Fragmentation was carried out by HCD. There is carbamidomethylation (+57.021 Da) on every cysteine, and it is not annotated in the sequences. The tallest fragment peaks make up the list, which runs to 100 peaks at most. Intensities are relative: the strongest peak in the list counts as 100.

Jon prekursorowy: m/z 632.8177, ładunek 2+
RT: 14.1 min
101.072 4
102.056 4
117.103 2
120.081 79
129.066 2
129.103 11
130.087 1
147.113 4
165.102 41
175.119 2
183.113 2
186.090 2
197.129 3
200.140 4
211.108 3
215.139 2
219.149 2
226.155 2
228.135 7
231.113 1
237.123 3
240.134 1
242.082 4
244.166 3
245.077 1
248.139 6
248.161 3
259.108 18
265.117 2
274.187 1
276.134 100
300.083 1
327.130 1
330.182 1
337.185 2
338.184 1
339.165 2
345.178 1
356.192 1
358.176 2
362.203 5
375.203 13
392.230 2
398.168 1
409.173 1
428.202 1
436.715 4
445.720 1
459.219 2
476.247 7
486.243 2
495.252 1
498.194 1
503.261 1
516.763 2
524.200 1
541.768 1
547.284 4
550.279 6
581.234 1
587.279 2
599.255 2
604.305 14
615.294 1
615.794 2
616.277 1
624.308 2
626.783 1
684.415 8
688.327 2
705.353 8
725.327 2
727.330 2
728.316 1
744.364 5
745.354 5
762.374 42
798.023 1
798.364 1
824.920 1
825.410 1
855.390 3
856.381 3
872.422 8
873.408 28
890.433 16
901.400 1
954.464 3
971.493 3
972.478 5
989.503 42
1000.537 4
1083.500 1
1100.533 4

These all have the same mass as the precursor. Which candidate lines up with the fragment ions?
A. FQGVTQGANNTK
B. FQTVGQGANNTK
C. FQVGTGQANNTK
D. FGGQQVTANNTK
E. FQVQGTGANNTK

Best fit: E

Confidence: high, 99%
Annotated peaks:
m/z 101.072: Q immonium
m/z 120.081: F immonium
m/z 129.066: GA internal
m/z 129.103: y1-H2O
m/z 130.087: y1-NH3
m/z 147.113: y1
m/z 200.140: QV-CO internal
m/z 228.135: QV internal
m/z 248.139: a2
m/z 248.161: y2
m/z 259.108: b2-NH3
m/z 276.134: b2
m/z 345.178: y3-NH3
m/z 356.192: QVQ internal
m/z 358.176: b3-NH3
m/z 362.203: y3
m/z 375.203: b3
m/z 436.715: y9-H2O 2+
m/z 445.720: y9 2+
m/z 459.219: y4-NH3
m/z 476.247: y4
m/z 495.252: y10 2+
m/z 503.261: b4
m/z 547.284: y5
m/z 550.279: y11-H2O 2+
m/z 587.279: y6-NH3
m/z 604.305: y6
m/z 624.308: p-NH3 2+
m/z 688.327: y7-NH3
m/z 705.353: y7
m/z 744.364: y8-H2O
m/z 745.354: y8-NH3
m/z 762.374: y8
m/z 872.422: y9-H2O
m/z 873.408: y9-NH3
m/z 890.433: y9
m/z 971.493: y10-H2O
m/z 972.478: y10-NH3
m/z 989.503: y10